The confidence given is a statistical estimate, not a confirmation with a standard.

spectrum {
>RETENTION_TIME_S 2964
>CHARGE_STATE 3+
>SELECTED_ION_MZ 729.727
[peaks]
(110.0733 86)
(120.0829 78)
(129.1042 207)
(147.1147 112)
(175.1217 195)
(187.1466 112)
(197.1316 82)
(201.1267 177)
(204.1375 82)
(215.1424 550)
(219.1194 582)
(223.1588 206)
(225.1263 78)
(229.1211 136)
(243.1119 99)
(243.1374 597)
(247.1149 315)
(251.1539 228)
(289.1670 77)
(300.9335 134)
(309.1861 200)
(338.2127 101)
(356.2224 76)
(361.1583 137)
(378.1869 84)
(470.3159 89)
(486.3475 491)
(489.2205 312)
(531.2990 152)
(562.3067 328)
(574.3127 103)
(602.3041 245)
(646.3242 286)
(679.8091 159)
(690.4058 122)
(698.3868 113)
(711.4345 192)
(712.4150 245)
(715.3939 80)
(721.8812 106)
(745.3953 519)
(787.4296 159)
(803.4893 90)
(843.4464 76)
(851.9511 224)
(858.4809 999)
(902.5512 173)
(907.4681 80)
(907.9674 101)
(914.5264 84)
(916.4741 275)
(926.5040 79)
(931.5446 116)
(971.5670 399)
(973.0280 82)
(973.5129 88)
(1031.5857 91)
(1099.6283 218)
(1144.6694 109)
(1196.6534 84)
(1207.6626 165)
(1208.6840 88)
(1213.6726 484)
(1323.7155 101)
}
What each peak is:
- b2, 243.1374
- a2, 215.1424
- y5, 562.3067
- y16²⁺, 916.4741
- y15²⁺, 851.9511
- y1-H2O, 129.1042
- y14²⁺, 787.4296
- y6, 690.4058
- y8, 931.5446
- y1, 147.1147
- y10, 1144.6694
- y16-NH3²⁺, 907.9674
- b3-H2O, 338.2127
- y7, 803.4893
- y8-NH3, 914.5264
- y2, 204.1375
- y17²⁺, 973.0280
- y16-H2O²⁺, 907.4681
- Imm-F, 120.0829
- b2-H2O, 225.1263
- b3, 356.2224
- y15-NH3²⁺, 843.4464
Top candidate: ELIEENSDINVQLKPNFGK (confidence 99%)
Theoretical neutral mass: 2186.1219 Da
Matched intensity: 29%
Bond coverage: 11 of 18
Precursor neutral mass: 2186.159 Da
Likely co-fragmented peptide: M[+15.9949]VNQIIVDELNR (2+), giving y1 175.1217, b2 247.1149, y2 289.1670, b3 361.1583, b4 489.2205, y4 531.2990, b5 602.3041, y5 646.3242, b6 715.3939, y6 745.3953, y7 858.4809, y8 971.5670, y9 1099.6283, y10 1213.6726

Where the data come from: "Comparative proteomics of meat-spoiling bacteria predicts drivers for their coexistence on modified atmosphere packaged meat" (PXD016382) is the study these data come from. Recorded for this sample: material: bacterial cells; medium: meat simulation medium; time: exponential growth phase. Enzyme: trypsin. Instrument used: Q Exactive HF-X. Fragmentation used: HCD.